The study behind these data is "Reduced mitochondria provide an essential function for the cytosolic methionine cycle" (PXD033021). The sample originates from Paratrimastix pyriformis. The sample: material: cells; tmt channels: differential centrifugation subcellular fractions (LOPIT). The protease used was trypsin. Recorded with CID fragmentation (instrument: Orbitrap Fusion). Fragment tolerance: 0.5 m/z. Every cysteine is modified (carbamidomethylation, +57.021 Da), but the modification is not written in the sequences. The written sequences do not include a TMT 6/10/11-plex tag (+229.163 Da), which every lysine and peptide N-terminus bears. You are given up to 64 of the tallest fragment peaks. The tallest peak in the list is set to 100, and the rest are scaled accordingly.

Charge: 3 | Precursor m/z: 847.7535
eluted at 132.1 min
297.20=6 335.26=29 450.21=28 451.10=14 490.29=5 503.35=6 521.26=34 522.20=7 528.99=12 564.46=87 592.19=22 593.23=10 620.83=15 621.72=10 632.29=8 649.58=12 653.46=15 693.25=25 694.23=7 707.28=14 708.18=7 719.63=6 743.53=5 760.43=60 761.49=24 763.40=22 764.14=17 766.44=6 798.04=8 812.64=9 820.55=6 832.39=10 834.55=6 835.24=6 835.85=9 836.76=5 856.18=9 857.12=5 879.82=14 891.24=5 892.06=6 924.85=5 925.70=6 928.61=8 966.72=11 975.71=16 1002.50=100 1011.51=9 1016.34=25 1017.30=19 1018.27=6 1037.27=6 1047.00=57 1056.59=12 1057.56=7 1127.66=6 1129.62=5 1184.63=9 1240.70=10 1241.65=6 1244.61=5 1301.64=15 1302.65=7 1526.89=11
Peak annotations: y(2) +CR at 335.26 | y(3) +N(deam) at 450.21 | y(4) +A at 521.26 | y(5) +A at 592.19 | y(6) +T at 693.25 | y(8) +CY at 1016.34 | y(9) +I at 1129.62 | y(10) +D at 1244.61 | y(11) +G at 1301.64 | b(2) +FI at 490.29 | b(4) +AA at 632.29 | b(5) +Q at 760.43 | b(7) +PA at 928.61 | b(8) +Q at 1056.59 | b(8) 2+ at 528.99 | b(9) +A at 1127.66 | b(9) 2+ at 564.46 | b(10) +L at 1240.70 | b(10) 2+ at 620.83 | b(11) 2+ +G at 649.58 | b(13) 2+ +DI at 763.40 | b(16) 2+ +CYT at 975.71 | b(17) 2+ +A at 1011.51 | b(18) 2+ +A at 1047.00 | b(16)-H2O 2+ at 966.72 | b(17)-H2O 2+ at 1002.50 | y(4) 13C at 522.20 | y(5) 13C at 593.23 | y(6) 13C at 694.23 | b(5) 13C at 761.49 | y(8) 13C at 1017.30 | b(8) 13C at 1057.56 | b(10) 13C at 1241.65 | y(11) 13C at 1302.65
Best candidate: FIAAQPAQALGDICYTAAN(deam)CR [fairly confident, 95%]
PTMs: deamidation on N19
Chemical formula: C107[13C]4H174N29[15N]O34S2
Precursor mass error: +1.3 ppm
Share of listed intensity explained: 75%
Species: Paratrimastix pyriformis